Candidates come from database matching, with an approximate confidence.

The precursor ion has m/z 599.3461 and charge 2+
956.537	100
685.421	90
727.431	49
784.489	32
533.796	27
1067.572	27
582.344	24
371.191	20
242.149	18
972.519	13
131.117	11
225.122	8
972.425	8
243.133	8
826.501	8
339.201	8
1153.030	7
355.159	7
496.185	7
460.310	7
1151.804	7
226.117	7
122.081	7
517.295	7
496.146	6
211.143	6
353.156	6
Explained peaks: 460.310 -> y4 | 685.421 -> y6 | 784.489 -> y7 | 956.537 -> y9 | 242.149 -> b2 | 1067.572 -> y10-NH3 | 533.796 -> y10-H2O^2+ | 225.122 -> b2-NH3 | 226.117 -> internal PQ | 339.201 -> internal PQL
Leading candidate: IQGDVPQLSIK
How sure: 90%
Lower-ranked matches: none in contention
Mods: none
Cleavages seen: 4 of 10
Taxon: Spironucleus salmonicida
Residues the ladder does not order: I1-Q2, G3-D4, P6-Q7, L8-K11

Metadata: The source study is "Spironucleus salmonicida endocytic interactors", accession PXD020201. The sample was taken from Spironucleus salmonicida. Sample details: extract: native anti-HA co-immunoprecipitation eluate. The digest was prepared with trypsin. Data were collected on Orbitrap Fusion Lumos.